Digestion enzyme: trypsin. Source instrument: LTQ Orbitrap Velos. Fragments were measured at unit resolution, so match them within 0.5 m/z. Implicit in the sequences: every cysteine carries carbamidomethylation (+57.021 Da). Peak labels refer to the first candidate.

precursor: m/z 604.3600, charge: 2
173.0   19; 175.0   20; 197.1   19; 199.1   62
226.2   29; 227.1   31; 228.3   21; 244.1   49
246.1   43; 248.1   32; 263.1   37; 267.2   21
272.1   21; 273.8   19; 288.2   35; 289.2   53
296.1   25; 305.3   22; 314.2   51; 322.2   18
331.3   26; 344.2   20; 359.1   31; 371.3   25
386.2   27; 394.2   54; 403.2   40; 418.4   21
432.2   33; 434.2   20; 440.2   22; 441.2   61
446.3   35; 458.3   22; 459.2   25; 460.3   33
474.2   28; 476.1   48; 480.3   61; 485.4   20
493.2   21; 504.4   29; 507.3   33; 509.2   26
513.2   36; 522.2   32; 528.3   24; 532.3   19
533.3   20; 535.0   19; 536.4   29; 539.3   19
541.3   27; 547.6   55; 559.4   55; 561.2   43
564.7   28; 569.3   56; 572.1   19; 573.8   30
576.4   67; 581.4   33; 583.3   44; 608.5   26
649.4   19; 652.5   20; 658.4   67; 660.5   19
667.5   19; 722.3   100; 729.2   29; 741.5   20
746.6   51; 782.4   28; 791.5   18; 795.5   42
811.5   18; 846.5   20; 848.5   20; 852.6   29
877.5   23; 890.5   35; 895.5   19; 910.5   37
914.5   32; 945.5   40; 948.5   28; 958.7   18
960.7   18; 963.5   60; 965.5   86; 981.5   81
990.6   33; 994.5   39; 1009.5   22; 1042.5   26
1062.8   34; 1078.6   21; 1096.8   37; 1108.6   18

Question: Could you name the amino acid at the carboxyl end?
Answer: Lysine (K)

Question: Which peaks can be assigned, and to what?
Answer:
y3 331.3
y4 460.3
y5 559.4
y6 658.4
y7 795.5
y8 910.5
y9 981.5
b2 227.1
b6 649.4
b8 877.5
b9 990.6
y5-18 541.3
b5-18 532.3
a2 199.1

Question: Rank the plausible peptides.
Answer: ILADHVVELAK, confident, 99%

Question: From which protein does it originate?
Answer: 50S ribosomal protein L17, putative (CGC20_36320, A0A504WYG5), residues 95 to 105; the same sequence is also encoded elsewhere (other genes: 1).